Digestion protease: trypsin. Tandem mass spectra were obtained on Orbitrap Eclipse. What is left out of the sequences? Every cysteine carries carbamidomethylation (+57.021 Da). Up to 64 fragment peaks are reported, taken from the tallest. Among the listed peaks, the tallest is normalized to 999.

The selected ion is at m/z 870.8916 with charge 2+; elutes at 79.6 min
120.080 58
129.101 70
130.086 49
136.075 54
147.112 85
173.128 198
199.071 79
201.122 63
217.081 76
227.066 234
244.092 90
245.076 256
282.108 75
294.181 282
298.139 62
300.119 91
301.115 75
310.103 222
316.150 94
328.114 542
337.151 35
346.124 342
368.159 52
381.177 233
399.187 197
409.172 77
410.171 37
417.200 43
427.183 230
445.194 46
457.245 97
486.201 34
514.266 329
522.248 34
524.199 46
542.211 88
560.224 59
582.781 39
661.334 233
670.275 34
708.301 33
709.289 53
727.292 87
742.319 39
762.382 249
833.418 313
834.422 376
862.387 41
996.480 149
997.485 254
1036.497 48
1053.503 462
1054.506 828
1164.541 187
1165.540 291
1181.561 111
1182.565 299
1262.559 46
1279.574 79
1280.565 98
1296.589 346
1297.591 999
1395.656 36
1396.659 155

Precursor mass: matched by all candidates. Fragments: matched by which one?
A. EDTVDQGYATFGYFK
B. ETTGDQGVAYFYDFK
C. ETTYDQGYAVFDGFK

It is A, EDTVDQGYATFGYFK.

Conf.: confident, 99%
Annotation:
328.114	b3-H2O
1053.503	y9
1296.589	y11
346.124	b3
514.266	y4
833.418	y7
294.181	y2
245.076	b2
762.382	y6
227.066	b2-H2O
661.334	y5
427.183	b4-H2O
173.128	TV-CO internal
1164.541	y10-NH3
996.480	y8
1181.561	y10
457.245	y3
316.150	DTV internal
244.092	DQ internal
542.211	b5-H2O
727.292	b7-H2O
147.112	y1
217.081	a2
301.115	DQG internal
129.101	y1-H2O
201.122	TV internal
298.139	DTV-H2O internal
560.224	b5
120.080	F immonium
136.075	Y immonium
368.159	FGY internal
130.086	y1-NH3
445.194	b4
417.200	a4
1395.656	y12